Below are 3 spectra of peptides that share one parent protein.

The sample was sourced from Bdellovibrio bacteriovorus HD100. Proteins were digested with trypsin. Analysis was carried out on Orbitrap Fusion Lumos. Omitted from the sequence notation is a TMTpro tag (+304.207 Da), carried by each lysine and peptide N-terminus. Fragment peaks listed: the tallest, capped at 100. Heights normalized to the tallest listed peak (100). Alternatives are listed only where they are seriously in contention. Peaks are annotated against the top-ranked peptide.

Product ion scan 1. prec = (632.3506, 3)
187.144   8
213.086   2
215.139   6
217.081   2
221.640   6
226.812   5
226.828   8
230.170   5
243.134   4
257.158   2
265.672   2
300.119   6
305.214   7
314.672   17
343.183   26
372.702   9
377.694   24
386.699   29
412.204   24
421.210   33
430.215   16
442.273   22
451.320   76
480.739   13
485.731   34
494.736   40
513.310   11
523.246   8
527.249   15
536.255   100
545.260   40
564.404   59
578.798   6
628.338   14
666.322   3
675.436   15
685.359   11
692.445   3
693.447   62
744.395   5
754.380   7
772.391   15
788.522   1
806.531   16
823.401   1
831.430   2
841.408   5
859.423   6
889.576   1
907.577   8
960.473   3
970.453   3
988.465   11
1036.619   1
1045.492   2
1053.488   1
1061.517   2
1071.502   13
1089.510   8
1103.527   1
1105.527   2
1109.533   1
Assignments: y1 = 451.320, y2 = 564.404, y3 = 693.447, y4 = 806.531, y5 = 907.577, y6 = 1036.619, b1 = 442.273, b1(2+) = 221.640, b2 = 513.310, b2(2+) = 257.158, b3 = 628.338, b3(2+) = 314.672, b4 = 685.359, b4(2+) = 343.183, b5 = 772.391, b5(2+) = 386.699, b6 = 859.423, b6(2+) = 430.215, b7 = 988.465, b7(2+) = 494.736, b8 = 1089.510, b8(2+) = 545.260, b10(2+) = 666.322, y3-H2O = 675.436, y4-H2O = 788.522, y5-H2O = 889.576, b5-H2O = 754.380, b5-H2O(2+) = 377.694, b6-H2O = 841.408, b6-H2O(2+) = 421.210, b7-H2O = 970.453, b7-H2O(2+) = 485.731, b8-H2O = 1071.502, b8-H2O(2+) = 536.255, a5 = 744.395, a6 = 831.430, a7 = 960.473, a8 = 1061.517, internal-TI-CO = 187.144, internal-TI = 215.139, internal-SE = 217.081, internal-IE = 243.134, tag ion = 305.214
Candidate: HADGSSETIELK
Estimated confidence: confident
Lower-ranked matches: none

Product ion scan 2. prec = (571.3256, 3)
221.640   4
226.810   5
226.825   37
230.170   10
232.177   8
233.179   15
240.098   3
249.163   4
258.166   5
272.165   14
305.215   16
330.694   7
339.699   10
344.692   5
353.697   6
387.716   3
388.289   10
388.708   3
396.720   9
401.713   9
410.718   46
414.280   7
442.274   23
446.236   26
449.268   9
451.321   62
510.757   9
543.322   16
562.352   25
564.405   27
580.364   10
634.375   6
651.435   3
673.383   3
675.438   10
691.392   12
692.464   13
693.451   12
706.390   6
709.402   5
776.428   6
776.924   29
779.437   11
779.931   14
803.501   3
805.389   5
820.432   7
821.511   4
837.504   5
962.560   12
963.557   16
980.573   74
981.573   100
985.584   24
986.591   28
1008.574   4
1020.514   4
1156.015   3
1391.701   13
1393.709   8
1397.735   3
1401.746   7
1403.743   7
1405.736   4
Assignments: y1 = 451.321, y2 = 564.405, y3 = 692.464, y4 = 821.511, b1 = 442.274, b1(2+) = 221.640, b2 = 543.322, b2(2+) = 272.165, b3 = 706.390, b3(2+) = 353.697, b4 = 820.432, b4(2+) = 410.718, b5(2+) = 446.236, b6 = 1020.514, b6(2+) = 510.757, y3-NH3 = 675.438, y4-H2O = 803.501, b3-H2O(2+) = 344.692, b4-H2O(2+) = 401.713, a1 = 414.280, tag ion = 305.215
Candidate: HTYNAEQLK
Estimated confidence: confident
Lower-ranked matches: none

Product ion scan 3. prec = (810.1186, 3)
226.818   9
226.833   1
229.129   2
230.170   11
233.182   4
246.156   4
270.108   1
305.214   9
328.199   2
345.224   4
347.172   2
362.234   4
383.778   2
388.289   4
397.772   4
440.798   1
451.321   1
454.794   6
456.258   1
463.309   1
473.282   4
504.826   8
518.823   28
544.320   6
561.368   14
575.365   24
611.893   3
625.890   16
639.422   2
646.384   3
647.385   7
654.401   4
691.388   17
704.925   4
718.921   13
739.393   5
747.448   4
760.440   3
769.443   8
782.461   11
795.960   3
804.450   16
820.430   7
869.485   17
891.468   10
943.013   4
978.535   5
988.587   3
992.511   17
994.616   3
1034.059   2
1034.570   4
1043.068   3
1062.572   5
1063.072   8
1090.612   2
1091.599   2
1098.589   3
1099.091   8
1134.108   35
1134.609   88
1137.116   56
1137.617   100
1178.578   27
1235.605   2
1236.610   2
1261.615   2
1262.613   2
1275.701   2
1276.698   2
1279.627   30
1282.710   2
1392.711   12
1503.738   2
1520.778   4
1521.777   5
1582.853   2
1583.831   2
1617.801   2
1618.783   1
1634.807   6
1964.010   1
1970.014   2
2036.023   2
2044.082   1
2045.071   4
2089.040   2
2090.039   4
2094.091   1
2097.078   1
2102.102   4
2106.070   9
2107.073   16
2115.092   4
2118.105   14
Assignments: y2 = 246.156, y3 = 345.224, y4 = 473.282, y5 = 544.320, y6 = 691.388, y7 = 820.430, y8 = 891.468, y9 = 992.511, y11 = 1178.578, y12 = 1279.627, y13 = 1392.711, y14 = 1520.778, y15 = 1634.807, y16(2+) = 1034.059, b1 = 362.234, b2(2+) = 397.772, b3(2+) = 454.794, b4(2+) = 518.823, b5(2+) = 575.365, b6(2+) = 625.890, b7(2+) = 654.401, b8(2+) = 718.921, b9(2+) = 769.443, b11(2+) = 869.485, b12(2+) = 943.013, b13(2+) = 978.535, y2-NH3 = 229.129, y3-NH3 = 328.199, y4-NH3 = 456.258, y12-H2O = 1261.615, y14-NH3 = 1503.738, b9-H2O(2+) = 760.440, b10-H2O(2+) = 795.960, precursor-NH3(3+) = 804.450, internal-FAQ = 347.172, tag ion = 305.214, y16(2+) isotope = 1034.570, y12-H2O isotope = 1262.613, y14 isotope = 1521.777
Candidate: GKNQLTGETAEFAQVAR
Estimated confidence: confident
Lower-ranked matches: none

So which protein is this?
Aconitate hydratase A (leuC, Q6MJJ3).

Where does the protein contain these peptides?
GKNQLTGETAEFAQVAR (606-622), HADGSSETIELK (718-729), HTYNAEQLK (730-738).

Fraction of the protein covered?
Of the 752 residues in the protein, the peptides cover 38, or 5%.